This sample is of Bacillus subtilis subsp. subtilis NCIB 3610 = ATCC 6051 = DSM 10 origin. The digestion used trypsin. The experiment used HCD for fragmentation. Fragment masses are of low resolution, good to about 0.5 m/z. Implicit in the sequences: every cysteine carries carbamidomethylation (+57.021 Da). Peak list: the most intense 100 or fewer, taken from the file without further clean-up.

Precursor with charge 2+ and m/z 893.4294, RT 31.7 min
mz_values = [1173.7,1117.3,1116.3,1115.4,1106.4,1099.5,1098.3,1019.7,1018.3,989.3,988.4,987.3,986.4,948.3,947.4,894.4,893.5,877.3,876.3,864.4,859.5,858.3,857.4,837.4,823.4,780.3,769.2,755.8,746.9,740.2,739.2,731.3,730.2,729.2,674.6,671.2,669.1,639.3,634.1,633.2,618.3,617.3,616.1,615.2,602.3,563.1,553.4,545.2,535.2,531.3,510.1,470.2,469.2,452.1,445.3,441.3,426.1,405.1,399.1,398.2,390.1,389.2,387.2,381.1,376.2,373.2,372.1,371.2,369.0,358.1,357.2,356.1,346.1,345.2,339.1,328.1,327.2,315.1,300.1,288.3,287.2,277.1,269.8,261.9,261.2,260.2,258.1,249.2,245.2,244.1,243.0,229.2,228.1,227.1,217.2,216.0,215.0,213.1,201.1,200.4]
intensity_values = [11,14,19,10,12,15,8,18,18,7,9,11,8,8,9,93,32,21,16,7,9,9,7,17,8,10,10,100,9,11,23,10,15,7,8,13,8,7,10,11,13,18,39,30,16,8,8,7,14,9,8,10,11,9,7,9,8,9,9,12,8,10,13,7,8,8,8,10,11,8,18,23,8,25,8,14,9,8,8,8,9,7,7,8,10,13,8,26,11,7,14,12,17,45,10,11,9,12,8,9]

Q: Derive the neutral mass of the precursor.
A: 1784.844 Da. Working: subtract the proton mass 1.00728 from the m/z, then multiply by 2.

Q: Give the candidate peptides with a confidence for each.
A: IYPFCSAAHHAADAVR (high)

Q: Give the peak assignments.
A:
  249.2 a2
  277.1 b2
  327.2 y3-H2O
  328.1 y3-NH3
  345.2 y3
  356.1 b3-H2O
  531.3 y5
  553.4 y11++
  602.3 y6
  739.2 y7
  755.8 y14++
  876.3 y8
  947.4 y9
  1018.3 y10

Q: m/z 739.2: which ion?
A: The peak at m/z 739.2 comes from y7, that is, the last 7 residues (HAADAVR), charge 1+.

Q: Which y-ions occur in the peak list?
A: y3, y5, y6, y7, y8, y9, y10, y11 and y14.

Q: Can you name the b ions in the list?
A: b2.